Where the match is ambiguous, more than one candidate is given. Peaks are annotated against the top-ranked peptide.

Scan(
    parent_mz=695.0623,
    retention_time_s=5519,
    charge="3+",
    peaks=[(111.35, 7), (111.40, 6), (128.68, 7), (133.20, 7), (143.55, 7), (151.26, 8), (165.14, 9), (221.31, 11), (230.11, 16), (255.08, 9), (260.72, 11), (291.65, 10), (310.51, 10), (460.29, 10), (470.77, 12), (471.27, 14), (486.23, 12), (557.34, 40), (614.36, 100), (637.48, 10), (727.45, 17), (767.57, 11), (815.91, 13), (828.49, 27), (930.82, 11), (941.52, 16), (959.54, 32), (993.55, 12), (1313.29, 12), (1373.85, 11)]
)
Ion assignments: {"460.29": "y4", "557.34": "y5 +P", "614.36": "y6 +G", "727.45": "y7 +L", "828.49": "y8 +T", "959.54": "y9 +M", "230.11": "b2 +TQ", "941.52": "y9-H2O", "471.27": "y9-H2O(2+)", "993.55": "b10-H2O"}
Assignment: TQAGWLLLGALMTLGPSVVR 0.90
Modified residues: none
Explained intensity: 60%
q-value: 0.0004
Protein: HEAT repeat-containing protein 5B (HEATR5B, Q9P2D3)
Protein positions: 552-571
Neutral mass: 2082.165 Da

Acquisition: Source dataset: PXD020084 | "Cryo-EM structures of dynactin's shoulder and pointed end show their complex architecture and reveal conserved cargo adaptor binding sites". Sample origin: Homo sapiens. Purified dynactin crosslinked with BS3, acetone precipitated, reduced, alkylated, Lys-C/trypsin digested; crosslinks enriched by SCX or peptide SEC fractionation; nanoLC on 50 cm EASY-Spray column, Orbitrap Fusion Lumos data-dependent acquisition. Recorded for this sample: run type: fraction series; material: purified dynactin complex from brain; treatment: BS3 crosslinking; dose: 1.5 mM BS3; time: 2 hours crosslinking at 4 °C; extract: peptide size exclusion crosslink enrichment; fraction: SEC fraction 10. Proteins were proteolysed with trypsin. Acquisition was done on Orbitrap Fusion Lumos.